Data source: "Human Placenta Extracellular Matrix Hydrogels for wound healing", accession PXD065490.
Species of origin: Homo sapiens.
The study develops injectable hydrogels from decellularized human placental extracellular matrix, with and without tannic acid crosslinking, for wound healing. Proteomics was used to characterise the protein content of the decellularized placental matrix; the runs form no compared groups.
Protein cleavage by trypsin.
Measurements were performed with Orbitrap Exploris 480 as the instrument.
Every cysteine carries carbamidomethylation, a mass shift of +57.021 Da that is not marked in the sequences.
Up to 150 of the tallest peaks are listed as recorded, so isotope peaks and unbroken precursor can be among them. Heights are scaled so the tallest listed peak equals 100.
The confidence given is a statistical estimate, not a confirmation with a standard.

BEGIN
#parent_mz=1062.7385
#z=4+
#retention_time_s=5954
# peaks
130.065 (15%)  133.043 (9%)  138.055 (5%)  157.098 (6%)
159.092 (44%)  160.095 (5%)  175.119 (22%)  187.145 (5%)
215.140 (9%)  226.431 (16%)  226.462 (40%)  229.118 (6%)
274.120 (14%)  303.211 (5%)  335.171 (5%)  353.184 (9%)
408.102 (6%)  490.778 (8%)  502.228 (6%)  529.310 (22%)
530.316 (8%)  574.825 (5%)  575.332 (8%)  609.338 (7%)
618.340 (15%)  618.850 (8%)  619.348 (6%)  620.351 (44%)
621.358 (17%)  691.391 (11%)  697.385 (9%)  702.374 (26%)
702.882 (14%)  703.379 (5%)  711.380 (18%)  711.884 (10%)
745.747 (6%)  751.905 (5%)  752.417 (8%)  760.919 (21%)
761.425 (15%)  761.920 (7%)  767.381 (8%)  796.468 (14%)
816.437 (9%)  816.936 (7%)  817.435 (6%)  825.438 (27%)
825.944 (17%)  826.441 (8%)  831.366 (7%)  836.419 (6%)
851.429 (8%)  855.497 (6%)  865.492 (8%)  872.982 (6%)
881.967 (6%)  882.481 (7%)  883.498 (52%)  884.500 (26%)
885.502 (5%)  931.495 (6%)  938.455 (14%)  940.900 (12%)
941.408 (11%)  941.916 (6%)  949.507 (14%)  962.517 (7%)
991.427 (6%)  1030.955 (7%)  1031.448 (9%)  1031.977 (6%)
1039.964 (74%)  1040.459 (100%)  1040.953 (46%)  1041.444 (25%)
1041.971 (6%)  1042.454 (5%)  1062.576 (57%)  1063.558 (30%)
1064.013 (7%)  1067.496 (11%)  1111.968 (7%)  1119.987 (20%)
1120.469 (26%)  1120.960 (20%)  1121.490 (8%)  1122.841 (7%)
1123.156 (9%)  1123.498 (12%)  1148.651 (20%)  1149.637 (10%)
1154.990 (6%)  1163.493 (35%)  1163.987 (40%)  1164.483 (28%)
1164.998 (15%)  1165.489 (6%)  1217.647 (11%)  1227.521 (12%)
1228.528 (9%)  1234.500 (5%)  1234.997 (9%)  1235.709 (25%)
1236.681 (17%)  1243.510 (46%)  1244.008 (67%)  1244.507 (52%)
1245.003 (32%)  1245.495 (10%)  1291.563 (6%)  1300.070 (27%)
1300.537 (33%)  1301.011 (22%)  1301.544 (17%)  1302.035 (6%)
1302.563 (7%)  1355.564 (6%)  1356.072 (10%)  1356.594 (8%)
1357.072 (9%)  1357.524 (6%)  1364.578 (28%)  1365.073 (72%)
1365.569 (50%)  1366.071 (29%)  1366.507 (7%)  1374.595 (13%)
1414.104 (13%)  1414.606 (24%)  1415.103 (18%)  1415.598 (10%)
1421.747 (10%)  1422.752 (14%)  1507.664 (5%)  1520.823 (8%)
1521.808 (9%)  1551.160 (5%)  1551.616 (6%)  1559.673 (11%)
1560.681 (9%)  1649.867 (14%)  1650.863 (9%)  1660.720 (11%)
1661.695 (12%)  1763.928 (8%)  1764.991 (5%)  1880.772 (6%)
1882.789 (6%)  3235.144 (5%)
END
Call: LTSARPGLSPPASWVEICSCPTGYTGQFCESCAPGYKR
Estimated confidence: confident
Also possible: -
Chemical formula: C183H279N51O58S4
Calculated mass: 4246.9333 Da
Bonds covered: 27 of 37
Protein's organism: Homo sapiens
Measured neutral mass: 4246.925 Da
Residues the ladder does not order: L1-T2, S3-R5, P6-L8, P11-A12, G23-Y24, G26-Q27, P34-Y36
Identified fragments:
ion	m/z
imm. C(cam)	133.04
imm. W	159.09
imm. W iso1	160.10
y1	175.12
a2	187.15
b2	215.14
internal VE	229.12
internal SW	274.12
y2	303.21
internal SPPA	353.18
internal CSC	408.10
b10^2+	490.78
internal SWVE	502.23
b5	529.31
b5 iso1	530.32
b12^2+	574.83
b6-NH3	609.34
b13^2+	618.34
y5	620.35
y5 iso1	621.36
y6	691.39
b14-H2O^2+	702.37
b14-H2O^2+ iso1	702.88
b14-H2O^2+ iso2	703.38
b14^2+	711.38
b14^2+ iso1	711.88
b15-H2O^2+	751.91
b15^2+	760.92
b15^2+ iso1	761.43
b15^2+ iso2	761.92
b8	796.47
b16-H2O^2+	816.44
b16-H2O^2+ iso1	816.94
b16-H2O^2+ iso2	817.44
b16^2+	825.44
b16^2+ iso1	825.94
b16^2+ iso2	826.44
y7	851.43
b9-H2O	865.49
b17-H2O^2+	872.98
b17^2+	881.97
b9	883.50
b9 iso1	884.50
b9 iso2	885.50
y8	938.46
y16^2+	940.90
y16^2+ iso1	941.41
y16^2+ iso2	941.92
y17^2+	991.43
y18-H2O^2+	1030.96
y18-H2O^2+ iso1	1031.45
y18^2+	1039.96
y18^2+ iso1	1040.46
y18^2+ iso2	1040.95
y9	1067.50
y19^2+	1119.99
b12	1148.65
y20-NH3^2+	1154.99
y20^2+	1163.49
y20^2+ iso1	1163.99
y20^2+ iso2	1164.48
b13-H2O	1217.65
y10	1227.52
y10 iso1	1228.53
y21-H2O^2+	1234.50
y21-NH3^2+	1235.00
y21^2+	1243.51
y21^2+ iso1	1244.01
y21^2+ iso2	1244.51
y21^2+ iso3	1245.00
y23-H2O^2+	1355.56
y23-H2O^2+ iso1	1356.07
y11-H2O	1356.59
y23^2+	1364.58
y23^2+ iso1	1365.07
y23^2+ iso2	1365.57
y23^2+ iso3	1366.07
y11	1374.60
y24^2+	1414.10
y24^2+ iso1	1414.61
y24^2+ iso2	1415.10
y24^2+ iso3	1415.60
b14	1421.75
b14 iso1	1422.75
b15	1520.82
y13	1559.67
y13 iso1	1560.68
b16	1649.87
b16 iso1	1650.86
y14	1660.72